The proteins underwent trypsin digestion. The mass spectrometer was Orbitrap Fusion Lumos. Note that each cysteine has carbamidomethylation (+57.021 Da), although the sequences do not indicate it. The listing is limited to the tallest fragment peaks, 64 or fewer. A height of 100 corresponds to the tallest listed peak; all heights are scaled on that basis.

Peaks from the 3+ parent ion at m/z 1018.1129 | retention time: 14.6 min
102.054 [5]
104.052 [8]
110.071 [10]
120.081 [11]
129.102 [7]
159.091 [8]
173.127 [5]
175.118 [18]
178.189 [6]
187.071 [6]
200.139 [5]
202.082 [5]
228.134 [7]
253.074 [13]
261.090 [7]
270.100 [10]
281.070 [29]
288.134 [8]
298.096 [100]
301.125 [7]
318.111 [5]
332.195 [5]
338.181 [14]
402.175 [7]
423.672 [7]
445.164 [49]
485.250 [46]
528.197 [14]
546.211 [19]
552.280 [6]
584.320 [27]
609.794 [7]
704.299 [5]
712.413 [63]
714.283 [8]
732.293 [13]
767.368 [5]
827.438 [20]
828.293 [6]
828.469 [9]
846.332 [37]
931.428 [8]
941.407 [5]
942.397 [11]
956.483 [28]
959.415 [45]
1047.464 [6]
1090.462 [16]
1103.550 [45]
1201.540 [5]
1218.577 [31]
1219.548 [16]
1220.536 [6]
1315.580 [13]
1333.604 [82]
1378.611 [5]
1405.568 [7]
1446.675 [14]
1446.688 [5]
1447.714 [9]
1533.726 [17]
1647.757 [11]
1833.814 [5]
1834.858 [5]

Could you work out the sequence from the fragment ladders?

The neutral mass is 3051.317 Da for the 3+ precursor at m/z 1018.1129.

Take water plus a proton (19.018) as the start and read the y series from the C-terminus:
y1 175.118: +156.100 = R
y2 338.181: +163.063 = Y
y3 485.250: +147.069 = F
y4 584.320: +99.070 = V
y5 712.413: +128.093 = K
y6 827.438: +115.025 = D
y7 956.483: +129.045 = E
y8 1103.550: +147.067 = F
y9 1218.577: +115.027 = D
y10 1333.604: +115.027 = D
y11 1446.688: +113.084 = L/I
y12 1533.726: +87.038 = S
y13 1647.757: +114.031 = N
y15 1833.814: +186.057 = a gap, perhaps A + D, or E + G
Remainder from the last y ion to MH+: 1218.51 = a gap, not read here

b series, N-terminal residue first, counted from a proton (1.007):
b2 298.096: +297.089 = a gap, perhaps C(+57.02) + H
b3 445.164: +147.068 = F
b4 546.211: +101.047 = T
b5 732.293: +186.082 = W
b6 846.332: +114.039 = N
b7 959.415: +113.083 = L/I
b8 1090.462: +131.047 = M
b(n) 1405.568: +315.106 = a gap, perhaps E + W

b 1090.462 plus y 1833.814 differs from the neutral mass plus two protons by 129.06 = E

What the steps support is {297.089}FTWNLME{186.057}NSLDDFEDKVFYR; they leave the rest open. L stands for leucine or isoleucine, which have the same mass.

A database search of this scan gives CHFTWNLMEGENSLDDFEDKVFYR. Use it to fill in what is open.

The gap of 297.089 is C(+57.02)H, calculated 297.090.
The gap of 186.057 is GE, calculated 186.064.
Its calculated mass is 3051.317 Da, and the precursor gives 3051.317.

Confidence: 0.99
Interpreted peaks: 175.118 y1; 338.181 y2; 485.250 y3; 584.320 y4; 712.413 y5; 827.438 y6; 956.483 y7; 1103.550 y8; 552.280 y8^2+; 1218.577 y9; 609.794 y9^2+; 1333.604 y10; 1446.688 y11; 1533.726 y12; 767.368 y12^2+; 1647.757 y13; 1833.814 y15; 1047.464 y17^2+; 298.096 b2; 445.164 b3; 546.211 b4; 732.293 b5; 846.332 b6; 423.672 b6^2+; 959.415 b7; 1090.462 b8; 1405.568 b11; 1201.540 y9-17; 1315.580 y10-18; 528.197 b4-18; 714.283 b5-18; 941.407 b7-18; 942.397 b7-17; 270.100 a2; 704.299 a5; 931.428 a7; 187.071 internal EG; 200.139 internal NL-28; 202.082 internal NS; 228.134 internal NL; 261.090 internal ME; 288.134 internal TW; 318.111 internal MEG; 402.175 internal TWN; 102.054 Imm-E; 104.052 Imm-M; 110.071 Imm-H; 120.081 Imm-F; 159.091 Imm-W